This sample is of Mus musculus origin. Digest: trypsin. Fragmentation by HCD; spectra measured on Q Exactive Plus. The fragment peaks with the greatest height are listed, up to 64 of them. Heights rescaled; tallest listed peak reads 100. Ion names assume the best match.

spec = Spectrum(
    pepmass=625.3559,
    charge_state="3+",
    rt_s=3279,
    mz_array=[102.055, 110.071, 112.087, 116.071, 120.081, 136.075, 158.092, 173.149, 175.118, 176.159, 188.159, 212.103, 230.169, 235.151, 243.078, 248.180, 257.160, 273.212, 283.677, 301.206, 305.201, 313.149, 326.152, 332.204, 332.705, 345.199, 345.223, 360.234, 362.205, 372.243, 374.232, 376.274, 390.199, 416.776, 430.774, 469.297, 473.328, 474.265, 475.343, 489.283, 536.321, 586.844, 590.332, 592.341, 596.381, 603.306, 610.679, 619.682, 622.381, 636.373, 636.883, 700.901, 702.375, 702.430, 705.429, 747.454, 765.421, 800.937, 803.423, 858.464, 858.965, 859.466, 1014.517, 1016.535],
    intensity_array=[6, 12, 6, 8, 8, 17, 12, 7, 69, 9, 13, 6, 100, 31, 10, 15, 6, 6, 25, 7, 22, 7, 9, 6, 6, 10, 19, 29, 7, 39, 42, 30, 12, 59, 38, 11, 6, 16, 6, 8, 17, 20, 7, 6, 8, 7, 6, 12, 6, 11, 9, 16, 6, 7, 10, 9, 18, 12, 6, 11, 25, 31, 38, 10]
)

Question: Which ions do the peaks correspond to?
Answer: 102.055: Imm-E; 112.087: Imm-R-NH3; 158.092: y1-NH3; 175.118: y1; 230.169: tag ion; 257.160: y2-NH3; 313.149: int. PNT; 345.223: y3; 362.205: a1; 374.232: b2++; 390.199: b1; 430.774: b3++; 474.265: y4; 536.321: b5++; 586.844: b6++; 603.306: y5; 619.682: precursor-NH3+++; 636.373: b7++; 700.901: b8++; 702.375: y6; 747.454: b2; 765.421: b9++; 800.937: b10++; 803.423: y7; 1014.517: y9

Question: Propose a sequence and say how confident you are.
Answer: (tmt)-C(cam)K(tmt)IPNTVEEAVR [99%]

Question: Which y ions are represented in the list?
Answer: y1, y3, y4, y5, y6, y7 and y9.

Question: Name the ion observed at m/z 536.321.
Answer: That's b5++ at m/z 536.321, in other words the first 5 residues (CKIPN), charge 2+.

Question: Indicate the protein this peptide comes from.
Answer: Cleavage stimulation factor subunit 3 (Cstf3, Q99LI7), residues 646 to 657 (other genes whose proteins hold it: 1).

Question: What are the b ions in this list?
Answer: b1, b2, b3, b5, b6, b7, b8, b9 and b10.